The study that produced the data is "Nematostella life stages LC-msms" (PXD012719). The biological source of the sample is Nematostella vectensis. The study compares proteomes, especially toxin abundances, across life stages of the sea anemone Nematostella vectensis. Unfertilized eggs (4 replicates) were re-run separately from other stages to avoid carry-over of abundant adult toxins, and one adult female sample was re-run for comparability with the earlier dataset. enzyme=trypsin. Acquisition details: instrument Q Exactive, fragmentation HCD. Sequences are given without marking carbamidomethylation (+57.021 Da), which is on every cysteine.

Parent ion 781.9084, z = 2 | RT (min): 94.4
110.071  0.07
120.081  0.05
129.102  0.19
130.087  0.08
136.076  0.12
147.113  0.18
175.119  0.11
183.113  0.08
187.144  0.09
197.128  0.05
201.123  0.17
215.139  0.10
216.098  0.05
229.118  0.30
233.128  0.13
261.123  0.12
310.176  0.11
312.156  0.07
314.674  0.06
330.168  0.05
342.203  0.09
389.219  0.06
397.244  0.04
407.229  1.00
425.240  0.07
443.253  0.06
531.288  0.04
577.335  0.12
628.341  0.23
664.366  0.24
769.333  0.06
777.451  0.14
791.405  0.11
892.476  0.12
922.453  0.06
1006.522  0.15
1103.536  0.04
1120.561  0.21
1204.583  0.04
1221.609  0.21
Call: LDLTNNDISGLPYK
Probability correct: 99%
PTMs: none
Precursor error: +2.2 ppm
Bonds covered: 11 of 13
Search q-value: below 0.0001
Source protein: Leucine-rich repeat-containing protein 40 (NEMVEDRAFT_v1g159727, A7RKB1)
Residues: 311-324
Species: Nematostella vectensis
Observed mass: 1561.802 Da
Annotation: 129.102 y1-H2O; 130.087 y1-NH3; 136.076 immonium Y; 147.113 y1; 187.144 int. LT-CO; 197.128 int. LT-H2O; 201.123 a2; 215.139 int. LT; 216.098 int. TN; 229.118 b2; 233.128 int. PY-CO; 261.123 int. PY; 310.176 y2; 312.156 int. DLT-H2O; 330.168 int. DLT; 342.203 b3; 389.219 y3-H2O; 407.229 y3; 425.240 b4-H2O; 443.253 b4; 577.335 y5; 664.366 y6; 769.333 b7-NH3; 777.451 y7; 892.476 y8; 1006.522 y9; 1103.536 y10-NH3; 1120.561 y10; 1204.583 y11-NH3; 1221.609 y11